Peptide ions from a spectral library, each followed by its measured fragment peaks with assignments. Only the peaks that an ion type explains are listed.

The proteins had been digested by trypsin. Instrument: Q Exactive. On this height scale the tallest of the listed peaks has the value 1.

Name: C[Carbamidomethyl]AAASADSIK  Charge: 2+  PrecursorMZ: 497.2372
84.081  0.05 [imm K-17]
86.097  0.20 [imm L/I]
129.102  0.21 [y1-18]
130.087  0.06 [y1-17]
133.043  0.39 [a1]
141.066  0.29 [AS-18 internal]
147.113  0.21 [y1]
159.076  0.04 [AS internal]
204.080  1.00 [a2]
232.075  0.48 [b2]
303.112  0.48 [b3]
347.229  0.12 [y3]
533.297  0.04 [y5]
620.328  0.24 [y6]
691.364  0.32 [y7]
762.401  0.57 [y8]
833.435  0.05 [y9]
Match probability: 0.99

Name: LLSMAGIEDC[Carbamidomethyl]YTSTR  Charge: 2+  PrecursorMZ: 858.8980
175.119  0.10 [y1]
199.180  0.61 [a2]
227.175  0.43 [b2]
290.116  0.13 [SMA internal]
296.197  0.21 [b3-18]
314.207  0.42 [b3]
363.198  0.12 [y3]
403.201  0.14 [LSMA internal]
464.249  0.13 [y4]
787.337  0.39 [y6]
902.363  0.14 [y7]
1031.409  0.64 [y8]
1201.520  1.00 [y10]
1272.550  0.76 [y11]
1490.633  0.41 [y13]
1491.635  0.42 [y13+i]
Match probability: 0.99

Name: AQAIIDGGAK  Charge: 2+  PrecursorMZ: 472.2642
86.097  0.22 [imm L/I]
129.102  0.04 [y1-18]
147.113  0.03 [y1]
172.108  0.04 [a2]
183.076  0.47 [b2-17]
200.103  1.00 [b2]
218.149  0.02 [y2]
254.115  0.03 [b3-17]
271.140  0.32 [b3]
332.192  0.27 [y4]
447.220  0.20 [y5]
560.304  0.28 [y6]
673.384  0.22 [y7]
744.424  0.75 [y8]
855.455  0.10 [y9-17]
Match probability: 0.99

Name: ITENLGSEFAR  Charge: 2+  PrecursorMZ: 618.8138
86.097  1.00 [imm L/I]
102.055  0.09 [imm E]
120.081  0.05 [imm F]
175.119  0.15 [y1]
187.144  0.31 [a2]
197.129  0.19 [b2-18]
200.139  0.03 [NL-28 internal]
203.103  0.05 [TE-28 internal]
213.088  0.03 [TE-18 internal]
215.139  0.20 [b2]
228.132  0.03 [NL internal]
231.097  0.12 [TE internal]
326.170  0.04 [b3-18]
345.139  0.12 [TEN internal]
393.224  0.09 [y3]
430.227  0.04 [a4]
458.223  0.11 [b4]
522.267  0.04 [y4]
609.298  0.11 [y5]
666.321  0.70 [y6]
779.404  0.16 [y7]
893.445  0.23 [y8]
1022.486  0.30 [y9]
1123.537  0.12 [y10]
1124.544  0.13 [y10+i]
Match probability: 0.99

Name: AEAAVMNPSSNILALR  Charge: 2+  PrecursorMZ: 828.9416
173.091  0.05 [a2]
175.118  0.11 [y1]
201.087  0.08 [b2]
242.150  0.07 [AAV internal]
272.124  0.45 [b3]
315.167  0.07 [a4]
343.160  0.39 [b4]
359.240  0.10 [y3]
371.191  0.07 [EAAV internal]
442.229  0.14 [b5]
573.266  0.08 [b6]
970.568  1.00 [y9]
1084.612  0.58 [y10]
1314.724  0.13 [y12]
Match probability: 0.99

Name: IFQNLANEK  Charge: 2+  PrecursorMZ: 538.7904
84.045  0.08 [imm E-18]
84.081  0.09 [imm K-17]
86.097  1.00 [imm L/I]
101.071  0.17 [imm Q]
120.081  0.52 [imm F]
129.102  0.11 [y1-18]
130.086  0.03 [y1-17]
147.113  0.06 [y1]
228.134  0.03 [NL internal]
233.165  0.39 [a2]
243.108  0.02 [QN internal]
261.159  0.10 [b2]
276.133  0.05 [FQ internal]
299.172  0.02 [NLA internal]
390.196  0.08 [y3]
399.709  0.03 [y7-18^2]
461.235  0.09 [y4]
482.249  0.02 [y8^2]
574.316  0.03 [y5]
671.338  0.03 [y6-17]
688.364  0.16 [y6]
798.406  0.06 [y7-18]
799.398  0.15 [y7-17]
816.425  0.15 [y7]
963.486  0.08 [y8]
Match probability: 0.99